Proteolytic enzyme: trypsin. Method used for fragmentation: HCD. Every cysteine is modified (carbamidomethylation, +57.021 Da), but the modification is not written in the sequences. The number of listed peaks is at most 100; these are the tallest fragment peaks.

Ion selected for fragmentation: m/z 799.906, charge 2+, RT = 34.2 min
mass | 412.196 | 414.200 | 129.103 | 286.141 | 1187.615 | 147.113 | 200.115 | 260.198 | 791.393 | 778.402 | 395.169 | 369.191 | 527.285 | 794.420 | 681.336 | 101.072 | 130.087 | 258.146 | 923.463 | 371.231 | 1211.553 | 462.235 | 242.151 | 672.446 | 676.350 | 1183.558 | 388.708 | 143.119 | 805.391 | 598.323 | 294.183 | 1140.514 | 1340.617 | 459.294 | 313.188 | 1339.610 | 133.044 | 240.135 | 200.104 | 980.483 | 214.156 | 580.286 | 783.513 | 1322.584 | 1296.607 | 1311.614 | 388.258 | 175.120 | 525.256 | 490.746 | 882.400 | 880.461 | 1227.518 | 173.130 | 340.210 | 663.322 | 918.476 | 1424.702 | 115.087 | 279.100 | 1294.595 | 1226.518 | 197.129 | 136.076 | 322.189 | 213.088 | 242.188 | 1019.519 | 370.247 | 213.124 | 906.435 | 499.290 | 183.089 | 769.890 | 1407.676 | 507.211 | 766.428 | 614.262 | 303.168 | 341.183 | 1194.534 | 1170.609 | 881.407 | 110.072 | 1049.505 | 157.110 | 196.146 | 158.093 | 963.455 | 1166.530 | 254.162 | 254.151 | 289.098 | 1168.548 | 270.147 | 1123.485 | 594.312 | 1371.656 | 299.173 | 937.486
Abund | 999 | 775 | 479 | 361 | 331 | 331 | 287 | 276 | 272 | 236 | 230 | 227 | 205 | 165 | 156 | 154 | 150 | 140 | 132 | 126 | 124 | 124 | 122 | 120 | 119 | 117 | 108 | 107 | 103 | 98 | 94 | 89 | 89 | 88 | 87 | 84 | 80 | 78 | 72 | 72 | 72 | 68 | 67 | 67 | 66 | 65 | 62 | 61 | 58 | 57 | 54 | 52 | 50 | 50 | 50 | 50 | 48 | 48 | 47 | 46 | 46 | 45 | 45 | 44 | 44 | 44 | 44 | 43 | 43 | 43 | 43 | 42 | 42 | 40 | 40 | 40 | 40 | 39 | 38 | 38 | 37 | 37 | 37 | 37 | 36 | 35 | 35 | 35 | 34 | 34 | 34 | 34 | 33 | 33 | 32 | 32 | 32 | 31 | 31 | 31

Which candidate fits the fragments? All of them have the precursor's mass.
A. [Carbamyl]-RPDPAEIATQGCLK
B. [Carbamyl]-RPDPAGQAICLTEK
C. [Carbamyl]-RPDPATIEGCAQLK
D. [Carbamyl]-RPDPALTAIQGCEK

C, namely [Carbamyl]-RPDPATIEGCAQLK. Count of matched b and y ions: 9 for A, 7 for B, 22 for C and 10 for D.

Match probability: 0.99
Peak assignments: 101.072: immonium Q, 129.103: y1-18, 130.087: y1-17, 133.044: immonium C(cam), 147.113: y1, 200.104: int(AQ), 200.115: b1, 213.088: int(PD), 214.156: int(QL-28), 242.151: int(QL), 242.188: y2-18, 260.198: y2, 270.147: int(PAT), 289.098: int(GCA), 313.188: int(AQL), 370.247: y3-18, 371.231: y3-17, 388.258: y3, 388.708: b7-18^2, 395.169: b3-17, 412.196: b3, 459.294: y4, 462.235: b8^2, 490.746: b9^2, 580.286: b5, 594.312: y11^2, 663.322: b6-18, 676.350: y6, 681.336: b6, 766.428: a7, 791.393: prec-17^2, 794.420: b7, 805.391: y7, 906.435: b8-17, 918.476: y8, 923.463: b8, 963.455: b9-17, 980.483: b9, 1019.519: y9, 1123.485: b10-17, 1140.514: b10, 1183.558: a11, 1187.615: y11, 1194.534: b11-17, 1211.553: b11, 1311.614: a12, 1322.584: b12-17, 1339.610: b12, 1340.617: b12 13C